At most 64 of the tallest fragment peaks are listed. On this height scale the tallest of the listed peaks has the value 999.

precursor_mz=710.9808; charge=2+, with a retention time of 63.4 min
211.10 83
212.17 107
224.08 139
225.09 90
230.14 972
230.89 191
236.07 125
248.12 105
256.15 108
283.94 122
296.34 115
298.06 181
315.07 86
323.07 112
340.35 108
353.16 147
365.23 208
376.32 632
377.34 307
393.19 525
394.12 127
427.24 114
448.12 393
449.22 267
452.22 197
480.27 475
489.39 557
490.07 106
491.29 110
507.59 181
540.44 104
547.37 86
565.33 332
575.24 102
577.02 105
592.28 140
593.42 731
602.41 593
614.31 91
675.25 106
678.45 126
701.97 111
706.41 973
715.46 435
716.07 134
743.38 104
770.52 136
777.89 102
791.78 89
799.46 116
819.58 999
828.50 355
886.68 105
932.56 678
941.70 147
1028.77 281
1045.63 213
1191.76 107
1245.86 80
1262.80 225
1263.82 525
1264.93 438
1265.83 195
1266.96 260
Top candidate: [TMT6plex]-YSLLLLLK[TMT6plex]
Estimated confidence: secure
Modifications: a TMT 6/10/11-plex tag on the N-terminus and a TMT 6/10/11-plex tag on K8
Elemental formula: C64[13C]8H123N11[15N]2O15
Theoretical neutral mass: 1419.9471 Da
Precursor mass error: -0.0 ppm
Intensity explained: 54%
Cleavages seen: 7 of 7
Neutral mass: 1419.947 Da
Marked peaks:
211.10 83 n/a
212.17 107 n/a
224.08 139 n/a
225.09 90 n/a
230.14 972 n/a
230.89 191 n/a
236.07 125 n/a
248.12 105 n/a
256.15 108 n/a
283.94 122 n/a
296.34 115 n/a
298.06 181 n/a
315.07 86 n/a
323.07 112 n/a
340.35 108 n/a
353.16 147 n/a
365.23 208 a1
376.32 632 y1
377.34 307 n/a
393.19 525 b1
394.12 127 b1+i
427.24 114 n/a
448.12 393 n/a
449.22 267 n/a
452.22 197 a2
480.27 475 b2
489.39 557 y2
490.07 106 n/a
491.29 110 n/a
507.59 181 n/a
540.44 104 n/a
547.37 86 n/a
565.33 332 a3
575.24 102 b3-18
577.02 105 n/a
592.28 140 n/a
593.42 731 b3
602.41 593 y3
614.31 91 n/a
675.25 106 n/a
678.45 126 a4
701.97 111 precursor-18(2+)
706.41 973 b4
715.46 435 y4
716.07 134 n/a
743.38 104 n/a
770.52 136 n/a
777.89 102 n/a
791.78 89 n/a
799.46 116 n/a
819.58 999 b5
828.50 355 y5
886.68 105 n/a
932.56 678 b6
941.70 147 y6
1028.77 281 y7
1045.63 213 b7
1191.76 107 n/a
1245.86 80 n/a
1262.80 225 n/a
1263.82 525 n/a
1264.93 438 n/a
1265.83 195 n/a
1266.96 260 n/a

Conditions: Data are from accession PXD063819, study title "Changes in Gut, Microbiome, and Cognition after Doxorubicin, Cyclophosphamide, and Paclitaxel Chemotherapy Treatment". The sample was sourced from Mus musculus. Proteins were cut into peptides with trypsin. Mass spectrometer used: Orbitrap Eclipse. Fragment m/z values are accurate only to about 0.5.